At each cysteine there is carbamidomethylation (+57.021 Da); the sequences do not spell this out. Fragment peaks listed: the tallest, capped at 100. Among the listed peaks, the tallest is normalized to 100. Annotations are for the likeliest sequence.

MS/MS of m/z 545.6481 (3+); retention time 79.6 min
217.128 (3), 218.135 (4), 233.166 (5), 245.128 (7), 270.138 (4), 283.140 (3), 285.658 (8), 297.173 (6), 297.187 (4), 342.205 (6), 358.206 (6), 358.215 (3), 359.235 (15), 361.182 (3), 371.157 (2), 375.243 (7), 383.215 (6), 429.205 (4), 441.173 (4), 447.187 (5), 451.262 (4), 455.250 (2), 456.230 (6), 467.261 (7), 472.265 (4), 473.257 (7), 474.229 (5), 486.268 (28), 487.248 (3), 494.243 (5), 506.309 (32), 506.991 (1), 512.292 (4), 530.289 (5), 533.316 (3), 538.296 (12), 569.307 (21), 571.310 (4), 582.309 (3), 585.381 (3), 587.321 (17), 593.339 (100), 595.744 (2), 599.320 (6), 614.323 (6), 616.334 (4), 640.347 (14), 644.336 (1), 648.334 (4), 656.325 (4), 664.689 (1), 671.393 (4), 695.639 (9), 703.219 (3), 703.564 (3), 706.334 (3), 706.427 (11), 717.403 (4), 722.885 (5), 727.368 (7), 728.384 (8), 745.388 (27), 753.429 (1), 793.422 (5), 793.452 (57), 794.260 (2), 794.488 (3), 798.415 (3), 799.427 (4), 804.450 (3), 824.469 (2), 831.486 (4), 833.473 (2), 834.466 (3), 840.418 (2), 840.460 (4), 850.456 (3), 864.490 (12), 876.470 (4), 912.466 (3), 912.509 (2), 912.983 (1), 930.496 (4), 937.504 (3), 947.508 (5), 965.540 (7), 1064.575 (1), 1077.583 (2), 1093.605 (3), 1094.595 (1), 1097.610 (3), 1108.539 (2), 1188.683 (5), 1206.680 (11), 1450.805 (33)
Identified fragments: y3 +IAR = 359.24, y4 +F = 506.31, y5 +S = 593.34, y5++ = 297.17, y6 +I = 706.43, y7 +S = 793.45, y8 +A = 864.49, y9 +T = 965.54, y10 +Q = 1093.61, y11 +I = 1206.68, y13 +PF = 1450.81, y10-H2O++ = 538.30, y11-H2O = 1188.68, b7-H2O = 753.43, b8-H2O = 824.47, internal PF = 245.13, internal PFIQ = 486.27, internal PFIQT = 587.32
First choice: ALPFIQTASISFIAR - 99%
Formula: C77H123N19O20
Matched intensity: 50%
Cleavages seen: 10 of 14
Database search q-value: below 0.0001
From protein: TonB-linked outer membrane protein, SusC/RagA family (SAMN05444388_10228, A0A1M5IBV6)
Protein's organism: Flavobacterium johnsoniae
Neutral mass: 1633.922 Da

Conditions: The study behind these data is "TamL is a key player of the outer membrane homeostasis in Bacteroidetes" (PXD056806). Sampled organism(s): Flavobacterium johnsoniae. Sample conditions: medium: CYE medium. For digestion, trypsin was used. The instrument used was timsTOF Pro.